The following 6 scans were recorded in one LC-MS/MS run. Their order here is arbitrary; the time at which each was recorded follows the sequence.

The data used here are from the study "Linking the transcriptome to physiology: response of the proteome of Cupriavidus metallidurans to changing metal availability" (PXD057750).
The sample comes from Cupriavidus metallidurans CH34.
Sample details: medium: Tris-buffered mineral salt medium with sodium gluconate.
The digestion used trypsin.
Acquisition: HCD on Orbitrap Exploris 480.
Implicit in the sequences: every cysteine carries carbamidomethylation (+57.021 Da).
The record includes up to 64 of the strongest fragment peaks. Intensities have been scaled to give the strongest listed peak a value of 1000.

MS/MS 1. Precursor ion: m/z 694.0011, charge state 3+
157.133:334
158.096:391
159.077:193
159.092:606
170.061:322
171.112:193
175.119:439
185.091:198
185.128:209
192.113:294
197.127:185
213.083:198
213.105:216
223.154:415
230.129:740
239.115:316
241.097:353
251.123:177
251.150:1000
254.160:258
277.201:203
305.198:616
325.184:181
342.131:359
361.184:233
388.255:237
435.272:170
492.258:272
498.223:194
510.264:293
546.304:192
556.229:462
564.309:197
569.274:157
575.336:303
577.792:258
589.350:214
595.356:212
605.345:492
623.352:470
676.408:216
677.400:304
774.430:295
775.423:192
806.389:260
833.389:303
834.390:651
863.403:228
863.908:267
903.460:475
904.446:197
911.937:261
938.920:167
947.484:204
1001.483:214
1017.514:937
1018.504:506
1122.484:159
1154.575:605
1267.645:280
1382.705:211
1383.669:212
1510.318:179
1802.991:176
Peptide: WAPDEVDIHNEGQGPLFR
Match confidence: confident
Peak identities: y9 1017.51 | a2 230.13 | immonium W 159.09 | y10 1154.58 | y8 903.46 | internal-PDEVD 556.23 | y1 175.12 | internal-PDE 342.13 | y7 774.43 | y11 1267.65 | y15^2 iso1 863.91 | y16^2 911.94 | y10^2 577.79 | y15^2 863.40 | y5 589.35 | y12 1382.71 | y3 435.27 | y10-17^2 569.27
Retention time: 91.0 min

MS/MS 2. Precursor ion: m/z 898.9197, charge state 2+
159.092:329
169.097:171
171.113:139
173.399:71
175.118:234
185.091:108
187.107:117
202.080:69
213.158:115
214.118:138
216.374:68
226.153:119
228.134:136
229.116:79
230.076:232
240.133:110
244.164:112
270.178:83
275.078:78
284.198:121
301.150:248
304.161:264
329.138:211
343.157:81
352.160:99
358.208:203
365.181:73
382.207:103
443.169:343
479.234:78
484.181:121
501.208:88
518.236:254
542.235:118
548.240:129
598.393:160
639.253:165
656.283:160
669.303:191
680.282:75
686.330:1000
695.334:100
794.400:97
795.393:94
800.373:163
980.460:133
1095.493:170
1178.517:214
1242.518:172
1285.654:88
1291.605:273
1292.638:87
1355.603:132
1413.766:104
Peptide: GGDVLLM(ox)DADVLYDER
Match confidence: confident
Peak identities: y11-64 1291.61 | y2 304.16 | a4 301.15 | y1 175.12 | b3 230.08 | b4 329.14 | y11-18^2 669.30 | y10 1242.52 | y9 1095.49 | y8 980.46 | y11 1355.60 | y9^2 548.24 | y5 695.33 | y6 794.40 | a3 202.08
Retention time: 109.3 min

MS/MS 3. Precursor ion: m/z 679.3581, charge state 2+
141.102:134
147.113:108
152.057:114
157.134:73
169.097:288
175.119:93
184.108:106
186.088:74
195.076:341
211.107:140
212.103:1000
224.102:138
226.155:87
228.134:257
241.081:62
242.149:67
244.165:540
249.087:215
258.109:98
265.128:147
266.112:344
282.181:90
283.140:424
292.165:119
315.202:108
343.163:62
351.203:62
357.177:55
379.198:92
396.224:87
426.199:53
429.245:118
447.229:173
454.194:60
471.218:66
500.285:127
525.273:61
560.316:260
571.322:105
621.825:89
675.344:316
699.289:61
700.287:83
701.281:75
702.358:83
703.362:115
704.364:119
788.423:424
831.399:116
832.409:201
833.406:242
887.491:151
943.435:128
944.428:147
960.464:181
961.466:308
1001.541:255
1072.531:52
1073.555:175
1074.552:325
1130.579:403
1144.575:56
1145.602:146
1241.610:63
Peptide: VQENVIDISQGR
Match confidence: confident
Peak identities: y7 788.42 | y10 1130.58 | y6 675.34 | y5 560.32 | b2 228.13 | y9 1001.54 | y4 447.23 | y8 887.49 | b2-17 211.11 | y1 175.12 | b4 471.22 | y11-17 1241.61 | internal-ENV 343.16 | b4-17 454.19 | b3 357.18
Likely also present: NPALQEMAANAPK, 2+, precursor 677.84. Ions: y1 147.11 | b2 212.10 | y2 244.17 | b3 283.14 | y3 315.20 | b4 396.22 | y4 429.25 | y5 500.29 | y6 571.32 | y7 702.36 | y8 831.40
Retention time: 55.0 min

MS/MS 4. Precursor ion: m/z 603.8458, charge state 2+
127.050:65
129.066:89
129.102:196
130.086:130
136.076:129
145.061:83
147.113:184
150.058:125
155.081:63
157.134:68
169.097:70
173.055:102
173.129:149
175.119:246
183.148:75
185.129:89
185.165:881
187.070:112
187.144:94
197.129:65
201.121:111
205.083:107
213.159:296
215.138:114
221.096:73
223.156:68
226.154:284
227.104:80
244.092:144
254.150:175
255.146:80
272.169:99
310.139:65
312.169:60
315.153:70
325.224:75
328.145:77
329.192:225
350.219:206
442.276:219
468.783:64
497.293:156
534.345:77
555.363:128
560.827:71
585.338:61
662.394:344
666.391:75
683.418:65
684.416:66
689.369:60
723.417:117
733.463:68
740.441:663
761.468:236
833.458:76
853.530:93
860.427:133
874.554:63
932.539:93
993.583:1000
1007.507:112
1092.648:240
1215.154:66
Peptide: VLHIAQVLAGDA
Match confidence: confident
Peak identities: a2 185.17 | b6 662.39 | b2 213.16 | b7 761.47 | b3 350.22 | y3-18 244.09 | y2-18 187.07 | y2 205.08 | b5 534.35 | b8 874.55
Retention time: 95.0 min

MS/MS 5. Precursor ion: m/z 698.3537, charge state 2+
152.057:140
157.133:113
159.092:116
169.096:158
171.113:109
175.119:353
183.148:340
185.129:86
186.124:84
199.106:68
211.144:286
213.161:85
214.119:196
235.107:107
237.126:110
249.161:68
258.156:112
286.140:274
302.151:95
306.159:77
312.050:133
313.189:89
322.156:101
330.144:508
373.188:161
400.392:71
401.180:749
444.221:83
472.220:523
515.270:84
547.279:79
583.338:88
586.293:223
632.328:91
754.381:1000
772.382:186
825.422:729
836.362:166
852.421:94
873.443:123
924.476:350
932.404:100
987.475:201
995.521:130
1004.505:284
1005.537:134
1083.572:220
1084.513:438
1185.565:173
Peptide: (pyro)-QFAAAVAPAPAAGDR
Match confidence: confident
Peak identities: y8 754.38 | b4 401.18 | y9 825.42 | b5 472.22 | b3 330.14 | y1 175.12 | y10 924.48 | y6 586.29 | internal-AAA 214.12 | a4 373.19 | internal-AP 169.10 | y11 995.52 | internal-AV 171.11 | a3 302.15 | a5 444.22
Retention time: 78.8 min

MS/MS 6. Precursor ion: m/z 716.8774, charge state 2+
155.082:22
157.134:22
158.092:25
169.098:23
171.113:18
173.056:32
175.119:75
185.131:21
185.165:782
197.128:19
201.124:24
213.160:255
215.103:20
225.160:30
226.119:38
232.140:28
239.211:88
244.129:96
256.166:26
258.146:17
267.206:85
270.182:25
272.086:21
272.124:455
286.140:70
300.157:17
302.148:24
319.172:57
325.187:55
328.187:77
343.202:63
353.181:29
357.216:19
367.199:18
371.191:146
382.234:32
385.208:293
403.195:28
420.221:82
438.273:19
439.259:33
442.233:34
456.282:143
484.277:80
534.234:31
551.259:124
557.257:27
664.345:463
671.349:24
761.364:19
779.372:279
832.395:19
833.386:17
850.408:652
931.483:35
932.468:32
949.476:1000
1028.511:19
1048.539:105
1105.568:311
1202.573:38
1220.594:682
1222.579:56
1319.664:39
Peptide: LVDGVVADIMTSGR
Match confidence: confident
Peak identities: y9 949.48 | a2 185.17 | y12 1220.59 | y8 850.41 | y6 664.35 | internal-VDG 272.12 | y11 1105.57 | b4 385.21 | y7 779.37 | b2 213.16 | internal-VDGV 371.19 | a5 456.28 | y5 551.26 | y10 1048.54 | y4 420.22 | b5 484.28 | b3 328.19 | y1 175.12 | internal-VAD 286.14 | y3 319.17 | y13 1319.66 | y12-18 1202.57 | internal-DG 173.06 | y5-17 534.23 | y2 232.14 | y4-17 403.20 | internal-GVV 256.17 | internal-VVA 270.18 | y1-17 158.09 | y3-17 302.15 | internal-VD 215.10 | y7-18 761.36 | a4 357.22 | y8-18 832.40 | internal-VA 171.11 | b4-18 367.20 | internal-ADI 300.16 | y8-17 833.39
Retention time: 101.6 min